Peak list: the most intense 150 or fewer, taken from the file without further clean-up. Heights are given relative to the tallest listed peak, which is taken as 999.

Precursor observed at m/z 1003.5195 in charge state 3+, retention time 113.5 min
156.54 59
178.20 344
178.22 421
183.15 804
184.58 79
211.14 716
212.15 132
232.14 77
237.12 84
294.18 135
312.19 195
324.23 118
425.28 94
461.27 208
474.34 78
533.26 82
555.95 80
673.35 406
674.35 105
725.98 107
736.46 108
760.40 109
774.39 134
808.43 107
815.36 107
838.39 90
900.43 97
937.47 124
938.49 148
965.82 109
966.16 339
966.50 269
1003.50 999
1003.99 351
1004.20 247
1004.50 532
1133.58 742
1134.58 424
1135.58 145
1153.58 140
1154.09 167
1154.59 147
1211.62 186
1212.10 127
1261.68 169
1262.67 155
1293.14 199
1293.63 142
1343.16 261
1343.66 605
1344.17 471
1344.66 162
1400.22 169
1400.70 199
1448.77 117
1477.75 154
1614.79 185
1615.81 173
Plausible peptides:
1) IPITYDNGFLFIHTDKPVYTPDQSVK: high, 90%
Modifications: none
Calculated mass: 3007.5331 Da
Error: +1.2 ppm
Matched intensity: 57%
Protein: Complement C5 (C5, F7GHV1)
Position in protein: 117-142
Species: Macaca mulatta
Neutral mass: 3007.537 Da
Residues whose order the peaks leave open: Y5-D6, N7-I12, T14-D15, P17-V18, P21-D22, Q23-K26
Fragment ions: 183.15: a2 | 211.14: b2 | 212.15: b2 M+1 | 294.18: internal PIT-H2O | 312.19: internal PIT | 324.23: b3 | 425.28: b4 | 461.27: y4 | 673.35: y6 | 674.35: y6 M+1 | 774.39: y7 | 808.43: b14-NH3++ | 937.47: y8 | 938.49: b16++ | 965.82: y25+++ | 966.16: y25+++ M+1 | 966.50: y25+++ M+2 | 1133.58: y10 | 1134.58: y10 M+1 | 1135.58: y10 M+2 | 1153.58: y20++ | 1261.68: y11 | 1343.16: y23++ | 1343.66: y23++ M+1 | 1344.17: y23++ M+2 | 1344.66: y23++ M+3 | 1477.75: y13 | 1614.79: y14

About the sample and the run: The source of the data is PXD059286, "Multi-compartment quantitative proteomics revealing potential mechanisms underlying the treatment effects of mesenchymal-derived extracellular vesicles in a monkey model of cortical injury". The sample analysed here came from Macaca mulatta. Sample details: material: depleted plasma; health: cortical injury of primary motor cortex; time: 14 days after injury (before second infusion). Digested with trypsin. The fragmentation method was HCD, and the measurements were made on Orbitrap Fusion Lumos.